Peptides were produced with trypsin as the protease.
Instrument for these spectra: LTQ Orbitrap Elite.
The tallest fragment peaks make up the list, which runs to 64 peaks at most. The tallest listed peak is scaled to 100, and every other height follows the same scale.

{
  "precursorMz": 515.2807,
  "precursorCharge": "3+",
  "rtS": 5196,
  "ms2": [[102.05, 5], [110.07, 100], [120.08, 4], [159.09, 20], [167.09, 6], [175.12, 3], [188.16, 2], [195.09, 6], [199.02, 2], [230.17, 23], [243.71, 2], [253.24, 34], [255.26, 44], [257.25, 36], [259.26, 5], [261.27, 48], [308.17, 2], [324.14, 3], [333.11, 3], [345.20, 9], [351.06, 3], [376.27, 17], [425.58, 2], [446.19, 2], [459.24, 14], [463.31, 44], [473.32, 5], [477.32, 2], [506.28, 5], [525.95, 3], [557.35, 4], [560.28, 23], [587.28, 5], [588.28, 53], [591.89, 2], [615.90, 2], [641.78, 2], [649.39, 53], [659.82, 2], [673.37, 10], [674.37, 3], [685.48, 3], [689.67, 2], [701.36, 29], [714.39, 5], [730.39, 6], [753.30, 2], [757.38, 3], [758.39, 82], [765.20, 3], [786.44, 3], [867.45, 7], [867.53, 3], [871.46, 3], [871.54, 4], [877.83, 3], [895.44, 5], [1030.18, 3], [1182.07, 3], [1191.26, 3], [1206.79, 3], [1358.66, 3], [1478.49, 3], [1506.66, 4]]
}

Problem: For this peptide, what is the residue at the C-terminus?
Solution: The residue is lysine (K).

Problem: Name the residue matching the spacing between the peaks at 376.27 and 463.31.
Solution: The separation is 87.04, consistent with serine (S) at residue mass 87.03.

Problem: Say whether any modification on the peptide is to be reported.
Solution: Yes. Modification entry: a TMT 6/10/11-plex tag on the N-terminus and a TMT 6/10/11-plex tag on K9.

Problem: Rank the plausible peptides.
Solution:
1) (tmt)-DNELGHWSK(tmt) (confidence 0.99)

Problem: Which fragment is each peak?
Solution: y1 = 376.27, y2 = 463.31, y3 = 649.39, y4 = 786.44, b1 = 345.20, b2 = 459.24, b3 = 588.28, b4 = 701.36, b5 = 758.39, b6 = 895.44, a3 = 560.28, a4 = 673.37, a5 = 730.39, a6 = 867.45, int(GH-CO) = 167.09, int(GH) = 195.09, int(LGH) = 308.17, int(HW) = 324.14, imm E = 102.05, imm H = 110.07, imm W = 159.09, intact tag = 230.17